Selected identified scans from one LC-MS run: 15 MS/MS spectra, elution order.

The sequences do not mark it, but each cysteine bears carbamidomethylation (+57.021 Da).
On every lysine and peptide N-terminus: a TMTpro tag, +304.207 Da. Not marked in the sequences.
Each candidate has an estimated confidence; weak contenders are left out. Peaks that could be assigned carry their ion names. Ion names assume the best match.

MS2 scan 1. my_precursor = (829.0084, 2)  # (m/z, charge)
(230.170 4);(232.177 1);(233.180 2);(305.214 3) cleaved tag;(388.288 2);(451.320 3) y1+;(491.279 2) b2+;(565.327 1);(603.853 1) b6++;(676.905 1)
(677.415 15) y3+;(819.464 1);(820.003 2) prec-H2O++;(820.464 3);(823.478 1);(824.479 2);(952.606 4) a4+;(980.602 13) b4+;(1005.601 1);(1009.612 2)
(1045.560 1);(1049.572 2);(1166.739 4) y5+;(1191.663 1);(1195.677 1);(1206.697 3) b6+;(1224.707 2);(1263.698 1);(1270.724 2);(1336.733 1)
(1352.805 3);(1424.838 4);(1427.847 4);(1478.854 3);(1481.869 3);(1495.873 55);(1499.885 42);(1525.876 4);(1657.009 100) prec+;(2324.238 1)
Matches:
1. GEGKPEK - 0.90
Monoisotopic mass: 1656.0028 Da
Order not shown by the fragments: G1-E2, G3-K4, P5-E6

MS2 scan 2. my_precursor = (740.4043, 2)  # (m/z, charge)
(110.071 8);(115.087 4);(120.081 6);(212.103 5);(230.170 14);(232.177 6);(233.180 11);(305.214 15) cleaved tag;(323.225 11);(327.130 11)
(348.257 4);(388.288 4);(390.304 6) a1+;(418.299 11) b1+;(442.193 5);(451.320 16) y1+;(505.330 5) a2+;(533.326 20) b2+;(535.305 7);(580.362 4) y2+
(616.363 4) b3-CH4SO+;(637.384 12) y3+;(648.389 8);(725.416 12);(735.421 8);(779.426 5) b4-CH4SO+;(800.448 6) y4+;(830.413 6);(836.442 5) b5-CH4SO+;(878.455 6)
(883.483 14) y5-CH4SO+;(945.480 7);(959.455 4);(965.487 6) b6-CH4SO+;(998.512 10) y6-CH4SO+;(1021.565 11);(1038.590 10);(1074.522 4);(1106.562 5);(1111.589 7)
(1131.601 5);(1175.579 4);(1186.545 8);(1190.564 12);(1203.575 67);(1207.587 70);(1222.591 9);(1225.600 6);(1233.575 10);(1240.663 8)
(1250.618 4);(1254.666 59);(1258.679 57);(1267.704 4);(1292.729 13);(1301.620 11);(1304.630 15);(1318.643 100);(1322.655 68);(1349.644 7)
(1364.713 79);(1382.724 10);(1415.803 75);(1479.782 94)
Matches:
1. LDM(+15.99)YGEK - 0.90
Monoisotopic mass: 1478.7936 Da
Order not shown by the fragments: none

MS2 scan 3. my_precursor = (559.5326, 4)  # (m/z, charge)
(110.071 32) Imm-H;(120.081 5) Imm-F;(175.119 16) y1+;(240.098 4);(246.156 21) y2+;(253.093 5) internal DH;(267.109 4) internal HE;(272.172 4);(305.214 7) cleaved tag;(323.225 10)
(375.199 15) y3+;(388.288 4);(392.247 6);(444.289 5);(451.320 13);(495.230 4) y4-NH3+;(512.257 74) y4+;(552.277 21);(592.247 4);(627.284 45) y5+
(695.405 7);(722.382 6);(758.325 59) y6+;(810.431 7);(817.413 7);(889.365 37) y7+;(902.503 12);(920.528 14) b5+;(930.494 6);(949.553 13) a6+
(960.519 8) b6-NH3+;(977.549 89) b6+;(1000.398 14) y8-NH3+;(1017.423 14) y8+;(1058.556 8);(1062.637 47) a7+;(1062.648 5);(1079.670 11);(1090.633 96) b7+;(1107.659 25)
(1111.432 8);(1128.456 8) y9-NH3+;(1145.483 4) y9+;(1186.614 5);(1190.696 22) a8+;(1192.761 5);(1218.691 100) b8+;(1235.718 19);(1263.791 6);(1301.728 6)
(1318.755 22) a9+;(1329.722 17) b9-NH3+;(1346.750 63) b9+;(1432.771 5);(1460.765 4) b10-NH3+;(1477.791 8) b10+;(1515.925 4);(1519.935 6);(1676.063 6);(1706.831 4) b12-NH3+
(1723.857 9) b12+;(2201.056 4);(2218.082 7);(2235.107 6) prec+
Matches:
1. RPFSQGLQQMMDHEAR - 0.99
Monoisotopic mass: 2234.1009 Da
Order not shown by the fragments: R1-Q5

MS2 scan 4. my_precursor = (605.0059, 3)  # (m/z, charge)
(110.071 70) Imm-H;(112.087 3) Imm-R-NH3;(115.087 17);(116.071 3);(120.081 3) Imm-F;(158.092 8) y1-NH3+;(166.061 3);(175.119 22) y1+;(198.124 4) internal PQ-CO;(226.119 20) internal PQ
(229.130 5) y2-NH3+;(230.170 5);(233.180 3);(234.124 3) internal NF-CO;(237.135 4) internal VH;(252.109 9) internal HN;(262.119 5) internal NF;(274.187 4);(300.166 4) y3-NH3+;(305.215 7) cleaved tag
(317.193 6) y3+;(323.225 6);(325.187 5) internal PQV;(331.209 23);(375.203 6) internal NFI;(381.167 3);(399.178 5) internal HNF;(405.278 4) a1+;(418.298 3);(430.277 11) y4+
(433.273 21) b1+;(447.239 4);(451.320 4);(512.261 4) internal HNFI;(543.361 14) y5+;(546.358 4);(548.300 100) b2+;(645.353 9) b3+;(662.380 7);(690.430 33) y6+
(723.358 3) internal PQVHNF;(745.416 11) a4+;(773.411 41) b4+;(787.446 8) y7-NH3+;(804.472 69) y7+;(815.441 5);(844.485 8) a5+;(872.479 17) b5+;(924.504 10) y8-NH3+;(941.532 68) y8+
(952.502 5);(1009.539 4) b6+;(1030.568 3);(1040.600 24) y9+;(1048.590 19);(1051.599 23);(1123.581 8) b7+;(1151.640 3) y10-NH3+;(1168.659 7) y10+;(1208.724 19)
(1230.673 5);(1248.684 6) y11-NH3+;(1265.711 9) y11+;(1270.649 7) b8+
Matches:
1. QDPQVHNFILAAR - 0.99
Monoisotopic mass: 1811.9967 Da
Order not shown by the fragments: none

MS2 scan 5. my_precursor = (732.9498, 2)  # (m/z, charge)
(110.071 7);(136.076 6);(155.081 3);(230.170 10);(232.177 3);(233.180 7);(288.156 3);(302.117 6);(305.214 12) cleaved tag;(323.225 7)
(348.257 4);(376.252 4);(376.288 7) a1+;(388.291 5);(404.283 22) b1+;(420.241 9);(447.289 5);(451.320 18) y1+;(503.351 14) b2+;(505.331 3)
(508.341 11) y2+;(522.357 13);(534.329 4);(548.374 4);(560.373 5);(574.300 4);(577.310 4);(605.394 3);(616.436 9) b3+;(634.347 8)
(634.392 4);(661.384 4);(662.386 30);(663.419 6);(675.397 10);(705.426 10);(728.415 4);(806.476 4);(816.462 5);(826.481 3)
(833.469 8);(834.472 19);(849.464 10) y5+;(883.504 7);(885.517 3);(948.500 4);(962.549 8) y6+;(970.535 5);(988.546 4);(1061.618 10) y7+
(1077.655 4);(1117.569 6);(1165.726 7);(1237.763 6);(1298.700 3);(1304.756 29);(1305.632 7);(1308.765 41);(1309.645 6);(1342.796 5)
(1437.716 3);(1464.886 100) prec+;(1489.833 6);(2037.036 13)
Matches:
1. VVLDPEGK - 0.98
Monoisotopic mass: 1463.8845 Da
Order not shown by the fragments: D4-E6

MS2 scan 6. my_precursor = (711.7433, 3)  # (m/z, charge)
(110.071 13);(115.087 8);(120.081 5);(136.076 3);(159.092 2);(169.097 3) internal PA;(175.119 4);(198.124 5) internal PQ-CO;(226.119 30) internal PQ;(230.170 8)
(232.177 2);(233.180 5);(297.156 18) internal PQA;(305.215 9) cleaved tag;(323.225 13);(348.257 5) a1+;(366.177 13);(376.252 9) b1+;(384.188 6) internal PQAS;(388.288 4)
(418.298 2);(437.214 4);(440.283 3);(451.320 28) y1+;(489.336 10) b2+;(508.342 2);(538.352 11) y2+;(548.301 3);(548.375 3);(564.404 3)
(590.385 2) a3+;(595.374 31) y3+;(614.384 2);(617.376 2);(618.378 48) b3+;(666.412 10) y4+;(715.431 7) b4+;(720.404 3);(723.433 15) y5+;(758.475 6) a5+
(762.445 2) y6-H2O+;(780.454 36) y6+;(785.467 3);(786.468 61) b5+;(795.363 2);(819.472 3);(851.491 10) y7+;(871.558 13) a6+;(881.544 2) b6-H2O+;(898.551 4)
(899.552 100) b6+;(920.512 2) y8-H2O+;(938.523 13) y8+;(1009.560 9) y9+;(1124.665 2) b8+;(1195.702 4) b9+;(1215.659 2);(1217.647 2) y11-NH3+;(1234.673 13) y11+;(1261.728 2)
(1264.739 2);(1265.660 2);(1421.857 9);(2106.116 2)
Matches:
1. ALEPALPQASAGGAGSK - 0.99
Monoisotopic mass: 2132.2087 Da
Order not shown by the fragments: P7-Q8

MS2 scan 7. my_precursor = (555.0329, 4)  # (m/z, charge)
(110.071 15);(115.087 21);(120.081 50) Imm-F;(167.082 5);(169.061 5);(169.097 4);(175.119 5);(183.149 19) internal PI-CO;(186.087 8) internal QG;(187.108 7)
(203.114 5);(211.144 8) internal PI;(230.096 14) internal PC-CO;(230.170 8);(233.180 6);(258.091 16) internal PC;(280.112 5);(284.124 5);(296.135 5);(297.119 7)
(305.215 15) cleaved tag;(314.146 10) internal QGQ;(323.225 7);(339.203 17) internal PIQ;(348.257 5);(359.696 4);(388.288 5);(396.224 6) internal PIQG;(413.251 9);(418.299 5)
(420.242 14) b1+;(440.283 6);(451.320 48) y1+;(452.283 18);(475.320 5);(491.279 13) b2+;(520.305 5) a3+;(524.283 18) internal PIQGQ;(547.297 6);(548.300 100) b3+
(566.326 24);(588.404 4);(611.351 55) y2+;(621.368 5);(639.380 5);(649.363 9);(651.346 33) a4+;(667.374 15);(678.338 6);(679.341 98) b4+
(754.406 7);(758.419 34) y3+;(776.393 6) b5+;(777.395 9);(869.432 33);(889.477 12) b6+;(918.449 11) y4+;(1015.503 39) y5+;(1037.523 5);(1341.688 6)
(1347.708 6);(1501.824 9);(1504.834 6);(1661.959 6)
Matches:
1. DAGMPIQGQPCFCK - 0.99
Monoisotopic mass: 2216.1037 Da
Order not shown by the fragments: Q7-Q9

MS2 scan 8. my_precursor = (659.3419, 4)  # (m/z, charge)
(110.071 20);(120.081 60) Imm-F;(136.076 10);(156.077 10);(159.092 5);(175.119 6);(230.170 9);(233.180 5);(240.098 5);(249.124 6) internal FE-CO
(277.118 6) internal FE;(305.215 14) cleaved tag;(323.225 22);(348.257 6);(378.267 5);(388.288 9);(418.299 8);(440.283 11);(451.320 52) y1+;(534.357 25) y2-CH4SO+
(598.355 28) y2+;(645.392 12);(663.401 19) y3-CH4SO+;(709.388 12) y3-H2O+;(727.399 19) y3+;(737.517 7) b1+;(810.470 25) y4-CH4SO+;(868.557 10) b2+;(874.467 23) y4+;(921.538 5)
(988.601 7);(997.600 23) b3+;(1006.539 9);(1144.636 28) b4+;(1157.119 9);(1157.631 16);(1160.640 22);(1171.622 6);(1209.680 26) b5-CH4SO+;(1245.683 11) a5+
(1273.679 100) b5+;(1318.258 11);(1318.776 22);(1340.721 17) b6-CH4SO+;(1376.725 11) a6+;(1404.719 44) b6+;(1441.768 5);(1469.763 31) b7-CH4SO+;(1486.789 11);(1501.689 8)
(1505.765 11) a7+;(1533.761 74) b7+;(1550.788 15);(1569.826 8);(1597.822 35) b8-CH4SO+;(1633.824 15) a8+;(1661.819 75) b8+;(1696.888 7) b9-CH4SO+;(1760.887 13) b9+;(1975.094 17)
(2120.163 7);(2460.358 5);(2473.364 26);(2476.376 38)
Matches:
1. KMEM(+15.99)EMEQVFEM(+15.99)K - 0.98
Monoisotopic mass: 2633.3395 Da
Order not shown by the fragments: none

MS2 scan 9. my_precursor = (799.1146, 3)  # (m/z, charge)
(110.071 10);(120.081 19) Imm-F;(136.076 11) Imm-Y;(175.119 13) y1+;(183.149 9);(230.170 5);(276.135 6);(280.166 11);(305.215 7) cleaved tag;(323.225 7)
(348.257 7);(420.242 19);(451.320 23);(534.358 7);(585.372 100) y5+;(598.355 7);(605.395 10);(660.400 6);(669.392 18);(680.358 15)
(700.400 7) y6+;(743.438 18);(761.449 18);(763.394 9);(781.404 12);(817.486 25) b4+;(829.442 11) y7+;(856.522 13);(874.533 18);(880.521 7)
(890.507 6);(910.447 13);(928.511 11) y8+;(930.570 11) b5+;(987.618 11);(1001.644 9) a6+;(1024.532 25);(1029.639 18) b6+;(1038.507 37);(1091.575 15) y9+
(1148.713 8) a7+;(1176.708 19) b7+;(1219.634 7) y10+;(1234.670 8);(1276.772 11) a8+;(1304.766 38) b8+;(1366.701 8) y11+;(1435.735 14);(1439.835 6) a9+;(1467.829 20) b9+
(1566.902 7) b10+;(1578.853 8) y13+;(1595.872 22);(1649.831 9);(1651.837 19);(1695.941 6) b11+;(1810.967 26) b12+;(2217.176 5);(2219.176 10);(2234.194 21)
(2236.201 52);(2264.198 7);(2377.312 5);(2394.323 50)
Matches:
1. IRQDLVFQYVEDPTIVR - 0.99
Monoisotopic mass: 2394.3232 Da
Order not shown by the fragments: I1-D4, P13-V16
Probable second peptide in the scan: QQVTILATPLPEESMK/3 at m/z 798.46, with y1+ (451.320); b3+ (660.400); y3+ (669.392); b4+ (761.449); b5+ (874.533); b6+ (987.618); y6+ (1024.532); y8+ (1234.670)

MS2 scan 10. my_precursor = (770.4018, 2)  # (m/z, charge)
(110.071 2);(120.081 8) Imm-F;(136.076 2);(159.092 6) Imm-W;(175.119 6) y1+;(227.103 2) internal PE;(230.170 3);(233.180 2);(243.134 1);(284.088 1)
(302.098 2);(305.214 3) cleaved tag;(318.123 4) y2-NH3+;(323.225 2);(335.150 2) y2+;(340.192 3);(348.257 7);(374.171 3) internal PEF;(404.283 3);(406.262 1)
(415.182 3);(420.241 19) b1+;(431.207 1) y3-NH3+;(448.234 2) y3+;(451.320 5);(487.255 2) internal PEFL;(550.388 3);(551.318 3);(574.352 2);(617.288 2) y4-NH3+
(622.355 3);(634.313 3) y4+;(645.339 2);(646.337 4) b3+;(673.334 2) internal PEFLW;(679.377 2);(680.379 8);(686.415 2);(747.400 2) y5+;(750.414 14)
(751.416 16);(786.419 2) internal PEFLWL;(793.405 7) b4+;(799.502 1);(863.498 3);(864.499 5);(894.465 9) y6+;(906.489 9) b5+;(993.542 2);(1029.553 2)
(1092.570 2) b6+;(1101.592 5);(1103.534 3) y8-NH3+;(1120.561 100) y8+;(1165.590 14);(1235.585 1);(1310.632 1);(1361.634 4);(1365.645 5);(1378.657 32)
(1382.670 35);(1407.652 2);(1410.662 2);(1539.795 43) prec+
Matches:
1. DPEFLWLCR - 0.99
Monoisotopic mass: 1538.7876 Da
Order not shown by the fragments: P2-E3

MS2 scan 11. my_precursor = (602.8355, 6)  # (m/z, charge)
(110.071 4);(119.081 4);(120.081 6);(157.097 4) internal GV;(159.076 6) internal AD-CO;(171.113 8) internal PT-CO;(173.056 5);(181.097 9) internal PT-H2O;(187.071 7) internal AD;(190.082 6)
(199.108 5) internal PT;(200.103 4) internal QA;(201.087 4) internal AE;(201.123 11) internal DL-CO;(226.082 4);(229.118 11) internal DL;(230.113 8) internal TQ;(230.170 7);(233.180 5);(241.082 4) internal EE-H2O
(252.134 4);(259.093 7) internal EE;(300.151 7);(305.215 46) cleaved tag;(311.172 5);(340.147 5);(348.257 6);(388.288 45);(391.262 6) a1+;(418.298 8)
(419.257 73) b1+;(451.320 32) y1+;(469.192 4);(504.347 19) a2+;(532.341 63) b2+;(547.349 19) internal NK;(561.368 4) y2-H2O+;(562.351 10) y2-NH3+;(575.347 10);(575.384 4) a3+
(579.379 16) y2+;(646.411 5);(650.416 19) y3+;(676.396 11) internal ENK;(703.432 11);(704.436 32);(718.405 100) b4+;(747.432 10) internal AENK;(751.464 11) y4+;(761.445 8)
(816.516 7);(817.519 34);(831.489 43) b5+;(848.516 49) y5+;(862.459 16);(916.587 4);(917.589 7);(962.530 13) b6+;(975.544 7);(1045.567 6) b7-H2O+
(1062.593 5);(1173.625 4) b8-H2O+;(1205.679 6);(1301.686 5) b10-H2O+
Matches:
1. NIADLMTQAGVEELDAENKIPTAQK - 0.90
Monoisotopic mass: 3610.9698 Da
Order not shown by the fragments: A3-D4, T7-I20

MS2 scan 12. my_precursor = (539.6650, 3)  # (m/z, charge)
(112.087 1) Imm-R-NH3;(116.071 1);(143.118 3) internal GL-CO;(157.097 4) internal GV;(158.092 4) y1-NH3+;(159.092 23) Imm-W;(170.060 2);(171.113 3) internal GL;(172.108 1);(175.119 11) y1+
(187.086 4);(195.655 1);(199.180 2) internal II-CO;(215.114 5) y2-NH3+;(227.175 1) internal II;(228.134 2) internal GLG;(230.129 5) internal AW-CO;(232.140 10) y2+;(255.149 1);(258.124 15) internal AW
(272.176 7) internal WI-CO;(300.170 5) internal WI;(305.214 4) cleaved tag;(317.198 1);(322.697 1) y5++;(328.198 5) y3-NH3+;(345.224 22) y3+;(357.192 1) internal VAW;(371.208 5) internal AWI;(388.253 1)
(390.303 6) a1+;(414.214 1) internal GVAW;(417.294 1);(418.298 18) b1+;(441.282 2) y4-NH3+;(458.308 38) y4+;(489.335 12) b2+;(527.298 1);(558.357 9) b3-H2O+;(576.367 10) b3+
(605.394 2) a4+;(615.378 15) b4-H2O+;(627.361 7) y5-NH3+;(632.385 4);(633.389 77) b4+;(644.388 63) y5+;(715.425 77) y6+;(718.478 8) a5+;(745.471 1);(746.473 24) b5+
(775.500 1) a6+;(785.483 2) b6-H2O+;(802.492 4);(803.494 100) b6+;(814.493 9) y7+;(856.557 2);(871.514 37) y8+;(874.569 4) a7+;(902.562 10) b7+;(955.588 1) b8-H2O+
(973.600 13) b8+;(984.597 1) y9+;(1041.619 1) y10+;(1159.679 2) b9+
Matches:
1. IASGLGVAWIIGR - 0.99
Monoisotopic mass: 1615.9735 Da
Order not shown by the fragments: none

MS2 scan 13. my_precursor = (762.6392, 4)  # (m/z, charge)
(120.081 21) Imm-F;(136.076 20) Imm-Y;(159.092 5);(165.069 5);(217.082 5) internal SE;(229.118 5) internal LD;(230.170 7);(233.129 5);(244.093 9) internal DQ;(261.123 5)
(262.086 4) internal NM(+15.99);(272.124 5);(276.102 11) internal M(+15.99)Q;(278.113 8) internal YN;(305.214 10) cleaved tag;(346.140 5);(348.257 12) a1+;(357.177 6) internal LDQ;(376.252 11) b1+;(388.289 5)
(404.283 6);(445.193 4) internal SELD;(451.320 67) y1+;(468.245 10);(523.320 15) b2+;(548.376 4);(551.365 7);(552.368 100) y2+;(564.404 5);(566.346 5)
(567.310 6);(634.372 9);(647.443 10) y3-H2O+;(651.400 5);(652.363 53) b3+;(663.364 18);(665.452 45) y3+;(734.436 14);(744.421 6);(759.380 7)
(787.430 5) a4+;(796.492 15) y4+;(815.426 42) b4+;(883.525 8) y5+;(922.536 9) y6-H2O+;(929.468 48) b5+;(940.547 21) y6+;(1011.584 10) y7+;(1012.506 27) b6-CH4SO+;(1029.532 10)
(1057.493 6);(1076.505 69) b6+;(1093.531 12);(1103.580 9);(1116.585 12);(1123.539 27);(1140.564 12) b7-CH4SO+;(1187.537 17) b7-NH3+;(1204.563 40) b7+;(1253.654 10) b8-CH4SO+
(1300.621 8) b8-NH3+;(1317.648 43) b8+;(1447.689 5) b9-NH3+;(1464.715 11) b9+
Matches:
1. AFEYNM(+15.99)QIFSELDQAGSMLTK - 0.99
Monoisotopic mass: 3046.5277 Da
Order not shown by the fragments: S10-Q14

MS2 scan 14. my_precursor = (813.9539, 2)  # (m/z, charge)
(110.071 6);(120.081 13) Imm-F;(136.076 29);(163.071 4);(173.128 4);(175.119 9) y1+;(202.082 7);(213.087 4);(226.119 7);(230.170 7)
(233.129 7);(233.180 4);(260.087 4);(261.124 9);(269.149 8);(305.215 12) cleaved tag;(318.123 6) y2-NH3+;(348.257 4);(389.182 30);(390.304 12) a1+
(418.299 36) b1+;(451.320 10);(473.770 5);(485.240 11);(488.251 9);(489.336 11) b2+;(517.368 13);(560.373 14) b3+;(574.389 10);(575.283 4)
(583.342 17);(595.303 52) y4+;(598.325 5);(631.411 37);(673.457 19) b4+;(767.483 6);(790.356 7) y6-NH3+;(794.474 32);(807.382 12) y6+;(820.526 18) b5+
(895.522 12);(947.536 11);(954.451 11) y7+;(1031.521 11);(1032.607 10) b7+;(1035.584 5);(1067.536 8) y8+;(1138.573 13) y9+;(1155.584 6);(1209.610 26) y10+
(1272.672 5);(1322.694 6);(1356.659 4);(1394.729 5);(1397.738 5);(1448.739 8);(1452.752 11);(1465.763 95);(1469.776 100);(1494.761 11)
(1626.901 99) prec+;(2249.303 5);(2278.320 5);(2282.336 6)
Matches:
1. LAALFPDLFCR - 0.99
Monoisotopic mass: 1625.8924 Da
Order not shown by the fragments: P6-D7, L8-C10

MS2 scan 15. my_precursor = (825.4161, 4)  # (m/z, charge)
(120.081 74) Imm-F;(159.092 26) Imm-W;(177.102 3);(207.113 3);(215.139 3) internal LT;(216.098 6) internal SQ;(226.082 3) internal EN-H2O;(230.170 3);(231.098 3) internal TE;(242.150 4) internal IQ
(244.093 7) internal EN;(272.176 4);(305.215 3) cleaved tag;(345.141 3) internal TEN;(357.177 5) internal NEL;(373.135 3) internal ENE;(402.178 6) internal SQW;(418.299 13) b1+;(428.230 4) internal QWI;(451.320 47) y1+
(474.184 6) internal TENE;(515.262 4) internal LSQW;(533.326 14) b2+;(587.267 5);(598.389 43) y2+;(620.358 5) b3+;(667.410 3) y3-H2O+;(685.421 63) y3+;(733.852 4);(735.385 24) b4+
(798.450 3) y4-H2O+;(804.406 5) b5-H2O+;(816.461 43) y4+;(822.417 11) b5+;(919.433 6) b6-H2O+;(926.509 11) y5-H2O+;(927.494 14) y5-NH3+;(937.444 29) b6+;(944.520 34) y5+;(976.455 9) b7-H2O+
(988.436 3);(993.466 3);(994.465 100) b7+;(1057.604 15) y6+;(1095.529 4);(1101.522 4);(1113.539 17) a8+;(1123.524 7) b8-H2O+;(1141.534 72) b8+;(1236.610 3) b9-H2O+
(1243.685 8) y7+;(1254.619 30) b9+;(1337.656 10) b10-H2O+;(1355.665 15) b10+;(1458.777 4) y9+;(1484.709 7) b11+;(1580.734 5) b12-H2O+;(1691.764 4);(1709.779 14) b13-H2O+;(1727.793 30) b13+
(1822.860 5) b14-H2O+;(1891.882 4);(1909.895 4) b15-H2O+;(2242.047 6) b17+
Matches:
1. IDSDSDGFLTENELSQWIQMSFK - 0.99
Monoisotopic mass: 3297.6361 Da
Order not shown by the fragments: N12-E13, S15-Q16

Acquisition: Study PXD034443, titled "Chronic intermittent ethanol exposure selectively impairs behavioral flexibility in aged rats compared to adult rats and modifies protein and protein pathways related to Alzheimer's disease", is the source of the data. The sample was prepared from Rattus norvegicus. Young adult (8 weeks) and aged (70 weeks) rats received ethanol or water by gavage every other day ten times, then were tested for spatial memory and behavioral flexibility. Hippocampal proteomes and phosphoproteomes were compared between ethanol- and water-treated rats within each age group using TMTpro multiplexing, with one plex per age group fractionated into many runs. Conditions of this sample: material: hippocampus; time: aged (70 weeks old at start); tmt mix: ethanol gavage and water gavage rats; fraction: 4. The peptides come from proteins digested with trypsin. Instrument for these spectra: Q Exactive HF.